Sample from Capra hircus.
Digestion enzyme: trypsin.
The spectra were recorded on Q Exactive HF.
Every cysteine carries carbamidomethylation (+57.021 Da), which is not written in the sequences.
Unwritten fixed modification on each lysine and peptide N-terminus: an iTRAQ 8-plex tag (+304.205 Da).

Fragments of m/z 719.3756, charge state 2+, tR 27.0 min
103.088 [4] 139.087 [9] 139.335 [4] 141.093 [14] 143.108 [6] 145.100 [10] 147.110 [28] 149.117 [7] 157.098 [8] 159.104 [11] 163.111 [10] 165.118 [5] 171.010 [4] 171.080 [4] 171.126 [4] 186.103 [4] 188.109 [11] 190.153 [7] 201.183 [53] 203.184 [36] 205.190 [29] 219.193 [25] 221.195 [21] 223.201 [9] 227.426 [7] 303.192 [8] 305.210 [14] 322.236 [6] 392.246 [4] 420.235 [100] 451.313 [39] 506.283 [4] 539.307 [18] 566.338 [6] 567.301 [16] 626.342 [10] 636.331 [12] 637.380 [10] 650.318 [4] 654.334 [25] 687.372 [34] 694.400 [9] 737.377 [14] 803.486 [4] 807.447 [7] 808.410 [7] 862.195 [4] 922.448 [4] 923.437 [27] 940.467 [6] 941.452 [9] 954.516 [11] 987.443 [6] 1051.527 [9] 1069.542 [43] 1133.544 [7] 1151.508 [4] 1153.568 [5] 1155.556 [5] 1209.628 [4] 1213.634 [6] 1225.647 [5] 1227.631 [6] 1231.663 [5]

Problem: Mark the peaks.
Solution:
451.313 y1 +K
566.338 y2 +D
637.380 y3 +A
420.235 b1 +D
567.301 b2 +F
654.334 b3 +S
807.447 y5-CH4SO
954.516 y6-CH4SO
808.410 b5-CH4SO
923.437 b6-CH4SO
392.246 a1
539.307 a2
626.342 a3
687.372 precursor-CH4SO²⁺
305.210 cleaved tag

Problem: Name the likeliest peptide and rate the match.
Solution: DFSM[Oxidation]ADK - very strong

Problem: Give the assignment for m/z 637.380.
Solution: m/z 637.380 represents y3, namely the last 3 residues (ADK), charge 1+.

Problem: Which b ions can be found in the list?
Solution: b1, b2 and b3.

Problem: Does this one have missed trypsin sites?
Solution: Missed sites: 0.

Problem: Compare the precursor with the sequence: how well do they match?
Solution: Using the theoretical m/z of 719.3788, one obtains an error of -4.5 ppm.